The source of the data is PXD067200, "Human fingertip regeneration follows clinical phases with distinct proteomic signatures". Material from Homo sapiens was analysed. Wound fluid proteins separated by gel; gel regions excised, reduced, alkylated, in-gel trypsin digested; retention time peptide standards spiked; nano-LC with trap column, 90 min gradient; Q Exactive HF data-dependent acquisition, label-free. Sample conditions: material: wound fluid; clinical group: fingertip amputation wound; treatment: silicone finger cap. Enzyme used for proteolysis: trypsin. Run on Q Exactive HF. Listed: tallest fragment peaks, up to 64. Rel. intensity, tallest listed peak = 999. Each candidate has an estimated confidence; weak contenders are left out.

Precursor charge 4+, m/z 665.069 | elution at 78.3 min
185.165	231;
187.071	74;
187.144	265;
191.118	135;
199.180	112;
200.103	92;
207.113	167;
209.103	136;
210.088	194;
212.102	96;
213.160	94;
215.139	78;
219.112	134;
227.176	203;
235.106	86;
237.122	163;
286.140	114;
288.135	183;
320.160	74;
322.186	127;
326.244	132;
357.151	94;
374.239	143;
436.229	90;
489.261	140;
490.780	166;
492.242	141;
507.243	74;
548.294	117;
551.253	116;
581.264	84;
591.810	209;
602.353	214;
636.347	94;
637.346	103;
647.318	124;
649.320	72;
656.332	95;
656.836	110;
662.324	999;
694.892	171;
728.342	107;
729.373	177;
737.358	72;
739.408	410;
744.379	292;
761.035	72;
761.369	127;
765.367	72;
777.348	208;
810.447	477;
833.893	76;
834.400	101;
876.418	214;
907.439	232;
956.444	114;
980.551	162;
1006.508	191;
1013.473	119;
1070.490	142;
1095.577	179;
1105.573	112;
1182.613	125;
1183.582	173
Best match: (fo)-GTFSQLSELHC(cam)DKLHVDPENFR (very low); else GTFS(fo)QLSELHC(cam)DKLHVDPENFR (very low); else GTFSQLS(fo)ELHC(cam)DKLHVDPENFR (very low); else GT(fo)FSQLSELHC(cam)DKLHVDPENFR (very low)
Too few site-determining ions to place the modification firmly.
Observed mass: 2656.247 Da
What each peak is for the first candidate: y2 = 322.186 | y3 = 436.229 | y6 = 777.348 | y7 = 876.418 | y8 = 1013.473 | y8^2 = 507.243 | y12^2 = 765.367 | y13^2 = 833.893 | b2 = 187.071 | b6 = 662.324 | y13^2 iso1 = 834.400